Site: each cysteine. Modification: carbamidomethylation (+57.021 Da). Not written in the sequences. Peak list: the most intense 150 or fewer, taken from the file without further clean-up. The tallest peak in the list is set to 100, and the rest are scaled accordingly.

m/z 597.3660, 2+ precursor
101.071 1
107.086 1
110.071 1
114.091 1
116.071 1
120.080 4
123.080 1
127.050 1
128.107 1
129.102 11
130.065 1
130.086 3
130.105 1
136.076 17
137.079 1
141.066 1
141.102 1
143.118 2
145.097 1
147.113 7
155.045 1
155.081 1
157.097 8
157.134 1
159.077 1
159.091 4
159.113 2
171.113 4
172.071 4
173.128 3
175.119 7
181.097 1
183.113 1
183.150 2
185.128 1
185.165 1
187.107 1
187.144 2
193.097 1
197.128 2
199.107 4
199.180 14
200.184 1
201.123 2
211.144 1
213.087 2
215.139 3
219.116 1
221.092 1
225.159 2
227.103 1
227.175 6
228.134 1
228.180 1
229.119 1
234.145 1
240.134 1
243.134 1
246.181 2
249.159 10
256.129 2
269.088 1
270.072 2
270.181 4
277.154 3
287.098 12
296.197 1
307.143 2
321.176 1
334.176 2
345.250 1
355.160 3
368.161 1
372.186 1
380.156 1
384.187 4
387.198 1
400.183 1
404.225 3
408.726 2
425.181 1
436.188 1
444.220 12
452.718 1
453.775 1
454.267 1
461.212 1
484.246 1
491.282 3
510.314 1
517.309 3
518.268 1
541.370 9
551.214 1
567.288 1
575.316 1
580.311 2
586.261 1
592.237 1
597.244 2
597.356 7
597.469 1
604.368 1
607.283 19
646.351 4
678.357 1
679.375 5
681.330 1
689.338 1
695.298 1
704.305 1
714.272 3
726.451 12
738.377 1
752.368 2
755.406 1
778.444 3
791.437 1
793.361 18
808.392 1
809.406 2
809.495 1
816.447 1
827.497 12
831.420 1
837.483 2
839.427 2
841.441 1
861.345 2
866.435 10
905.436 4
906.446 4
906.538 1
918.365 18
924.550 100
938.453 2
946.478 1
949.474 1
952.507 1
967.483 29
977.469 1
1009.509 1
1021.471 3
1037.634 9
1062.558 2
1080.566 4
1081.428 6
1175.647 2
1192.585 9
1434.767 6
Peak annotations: [(147.11, "y1 +K"), (246.18, "y2 +V"), (345.25, "y3 +V"), (541.37, "y5 +PV"), (726.45, "y7 +GQ"), (827.50, "y8 +T"), (924.55, "y9 +P"), (1037.63, "y10 +L"), (157.10, "b2 +GV"), (270.18, "b3 +L"), (130.09, "y1-NH3"), (809.50, "y8-H2O"), (906.54, "y9-H2O"), (453.78, "y9-H2O++"), (454.27, "y9-NH3++"), (510.31, "y10-H2O++"), (129.10, "a2"), (256.13, "int. PTG"), (296.20, "int. PVV"), (384.19, "int. PTGQ"), (580.31, "int. PTGQPV"), (101.07, "imm Q"), (130.11, "a2 iso1")]
Proposed sequence: GVLPTGQPVVVK
Estimated confidence: almost certain
Runners-up: none close
Mods: none
Elemental formula: C55H96N14O15
Monoisotopic mass: 1192.7180 Da
Mass error: -0.4 ppm
Bond coverage: 8 of 11
Precursor neutral mass: 1192.717 Da
Residues whose order the peaks leave open: G1-V2, G6-Q7, P8-V9

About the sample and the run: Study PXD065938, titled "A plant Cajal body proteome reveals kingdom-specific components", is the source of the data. The sample was obtained from Nicotiana benthamiana. Experimental condition: material: leaf nuclear fractions and isolated Cajal bodies; extract: fluorescence-activated sorted nuclei and particles, crosslink reversed; method: label-free, Orbitrap Exploris 480, top20 HCD; pooled peak list. Enzymatic digestion was performed using trypsin. Fragment peaks have been charge-reduced to 1+ wherever their charge could be determined.